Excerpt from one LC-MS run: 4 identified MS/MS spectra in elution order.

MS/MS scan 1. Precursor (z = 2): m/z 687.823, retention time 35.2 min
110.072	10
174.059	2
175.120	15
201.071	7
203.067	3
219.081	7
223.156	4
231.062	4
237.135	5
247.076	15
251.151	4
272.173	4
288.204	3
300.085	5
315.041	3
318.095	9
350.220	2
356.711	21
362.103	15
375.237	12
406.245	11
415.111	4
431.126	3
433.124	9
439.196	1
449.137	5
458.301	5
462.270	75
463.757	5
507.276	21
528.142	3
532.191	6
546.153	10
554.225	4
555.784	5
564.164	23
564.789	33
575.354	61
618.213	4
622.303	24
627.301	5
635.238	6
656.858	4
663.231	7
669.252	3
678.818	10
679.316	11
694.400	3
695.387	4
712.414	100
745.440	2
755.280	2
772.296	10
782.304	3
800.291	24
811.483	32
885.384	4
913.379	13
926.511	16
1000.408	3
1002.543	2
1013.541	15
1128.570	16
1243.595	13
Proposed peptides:
- MDDSDVHISSLR, 99%
Modified residues: none
Theoretical neutral mass: 1373.6245 Da
Share of listed intensity explained: 92%
Protein: WD repeat and SOCS box-containing protein 2 (WSB2, Q9NYS7)
Location: 286-297
Order not fixed by the main ion series: none
Assigned peaks: y1 = 175.120; y2 = 288.204; y3 = 375.237; y4 = 462.270; y5 = 575.354; y6 = 712.414; y6++ = 356.711; y7 = 811.483; y7++ = 406.245; y8 = 926.511; y8++ = 463.757; y9 = 1013.541; y9++ = 507.276; y10 = 1128.570; y10++ = 564.789; y11 = 1243.595; y11++ = 622.303; b2 = 247.076; b3 = 362.103; b4 = 449.137; b5 = 564.164; b6 = 663.231; b7 = 800.291; b8 = 913.379; b9 = 1000.408; y6-H2O = 694.400; y6-NH3 = 695.387; y10-H2O++ = 555.784; b4-H2O = 431.126; b5-H2O = 546.153; a2 = 219.081; a6 = 635.238; a7 = 772.296; a8 = 885.384; parent-H2O++ = 678.818; parent-NH3++ = 679.316; internal-DS = 203.067; internal-HI-CO = 223.156; internal-DD = 231.062; internal-VH = 237.135; internal-HI = 251.151; internal-DDS-H2O = 300.085; internal-DDS = 318.095; internal-VHI = 350.220; internal-DDSD = 433.124; internal-SDVH = 439.196; imm. H = 110.072

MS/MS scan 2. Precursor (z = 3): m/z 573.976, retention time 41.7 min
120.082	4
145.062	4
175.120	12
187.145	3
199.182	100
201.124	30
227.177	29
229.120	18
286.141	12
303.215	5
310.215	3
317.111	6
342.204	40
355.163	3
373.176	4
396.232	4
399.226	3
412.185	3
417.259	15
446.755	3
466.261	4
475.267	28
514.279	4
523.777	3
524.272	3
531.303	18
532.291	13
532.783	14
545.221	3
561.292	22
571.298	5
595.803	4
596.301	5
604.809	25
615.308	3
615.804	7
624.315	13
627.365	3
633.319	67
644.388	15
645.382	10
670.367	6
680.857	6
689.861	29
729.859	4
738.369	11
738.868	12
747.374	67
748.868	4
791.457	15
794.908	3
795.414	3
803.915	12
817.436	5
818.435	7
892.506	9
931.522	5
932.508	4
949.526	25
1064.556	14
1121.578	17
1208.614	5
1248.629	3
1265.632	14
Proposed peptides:
- IIDLGSGN[+0.9840]GTFLNNKR, 99%
Modified residues: deamidation on N8
Theoretical neutral mass: 1718.8951 Da
Share of listed intensity explained: 90%
Protein: Smad nuclear-interacting protein 1 (SNIP1, Q8TAD8)
Location: 328-343
Order not fixed by the main ion series: none
Assigned peaks: y1 = 175.120; y2 = 303.215; y3 = 417.259; y4 = 531.303; y5 = 644.388; y6 = 791.457; y6++ = 396.232; y7 = 892.506; y7++ = 446.755; y8 = 949.526; y8++ = 475.267; y9 = 1064.556; y9++ = 532.783; y10 = 1121.578; y10++ = 561.292; y11 = 1208.614; y11++ = 604.809; y12 = 1265.632; y12++ = 633.319; y13++ = 689.861; y14++ = 747.374; y15++ = 803.915; b2 = 227.177; b3 = 342.204; y4-NH3 = 514.279; y5-NH3 = 627.365; y8-H2O = 931.522; y8-NH3 = 932.508; y8-H2O++ = 466.261; y9-H2O++ = 523.777; y9-NH3++ = 524.272; y11-H2O++ = 595.803; y11-NH3++ = 596.301; y12-H2O++ = 624.315; y13-H2O++ = 680.857; y14-H2O++ = 738.369; y14-NH3++ = 738.868; y15-H2O++ = 794.908; a2 = 199.182; internal-GS = 145.062; internal-ID-CO = 201.124; internal-ID = 229.120; internal-DLG = 286.141; internal-GSGN[+0.9840] = 317.111; internal-DLGS = 373.176; internal-IDLG = 399.226; imm. F = 120.082; y15-H2O++ isotope = 795.414

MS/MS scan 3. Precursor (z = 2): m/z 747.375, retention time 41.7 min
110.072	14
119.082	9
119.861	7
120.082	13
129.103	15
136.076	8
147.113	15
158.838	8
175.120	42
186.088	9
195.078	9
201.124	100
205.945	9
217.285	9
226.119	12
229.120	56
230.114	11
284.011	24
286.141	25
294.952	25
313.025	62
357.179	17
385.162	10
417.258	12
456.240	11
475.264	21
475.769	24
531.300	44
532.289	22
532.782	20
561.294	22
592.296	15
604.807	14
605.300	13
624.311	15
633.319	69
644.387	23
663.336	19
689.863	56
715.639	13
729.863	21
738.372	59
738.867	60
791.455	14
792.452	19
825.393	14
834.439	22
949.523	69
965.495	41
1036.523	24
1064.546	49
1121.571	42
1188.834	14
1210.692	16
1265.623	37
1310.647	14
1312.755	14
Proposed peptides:
- DLGSGN[+0.9840]GTFLNNKR, 99%
Modified residues: deamidation on N6
Theoretical neutral mass: 1492.7270 Da
Share of listed intensity explained: 61%
Protein: Smad nuclear-interacting protein 1 (SNIP1, Q8TAD8)
Location: 330-343
Order not fixed by the main ion series: G7-T8, N12-K13
Assigned peaks: y1 = 175.120; y3 = 417.258; y4 = 531.300; y5 = 644.387; y6 = 791.455; y8 = 949.523; y8++ = 475.264; y9 = 1064.546; y9++ = 532.782; y10 = 1121.571; y10++ = 561.294; y11++ = 604.807; y12 = 1265.623; y12++ = 633.319; y13++ = 689.863; b2 = 229.120; b3 = 286.141; y12-H2O++ = 624.311; a2 = 201.124; parent-H2O++ = 738.372; parent-NH3++ = 738.867; imm. F = 120.082; y8++ isotope = 475.769

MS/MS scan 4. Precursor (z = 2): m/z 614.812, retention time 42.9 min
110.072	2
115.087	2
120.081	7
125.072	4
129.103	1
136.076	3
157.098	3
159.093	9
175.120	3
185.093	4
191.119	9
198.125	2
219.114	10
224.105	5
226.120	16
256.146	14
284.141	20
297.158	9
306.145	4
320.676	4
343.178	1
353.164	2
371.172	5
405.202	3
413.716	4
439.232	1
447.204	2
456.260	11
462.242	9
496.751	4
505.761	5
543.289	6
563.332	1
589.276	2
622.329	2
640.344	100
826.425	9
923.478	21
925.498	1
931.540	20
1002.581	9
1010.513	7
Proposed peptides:
- AFSPWPSPPSR, 99%
Modified residues: none
Theoretical neutral mass: 1227.6037 Da
Share of listed intensity explained: 78%
Protein: WD repeat and SOCS box-containing protein 2 (WSB2, Q9NYS7)
Location: 98-108
Order not fixed by the main ion series: A1-F2, P8-S10
Assigned peaks: y1 = 175.120; y4 = 456.260; y5 = 543.289; y6 = 640.344; y6++ = 320.676; y7 = 826.425; y7++ = 413.716; y8 = 923.478; y8++ = 462.242; y9 = 1010.513; y9++ = 505.761; b2 = 219.114; b3 = 306.145; b5 = 589.276; y4-NH3 = 439.232; y6-H2O = 622.329; y7-NH3++ = 405.202; y9-H2O++ = 496.751; a2 = 191.119; internal-SP-CO = 157.098; internal-SP = 185.093; internal-PW-CO = 256.146; internal-PW = 284.141; internal-SPW-H2O = 353.164; internal-SPW = 371.172; imm. F = 120.081; imm. W = 159.093

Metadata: Sampled organism(s): Homo sapiens. Ion dissociation was performed by HCD.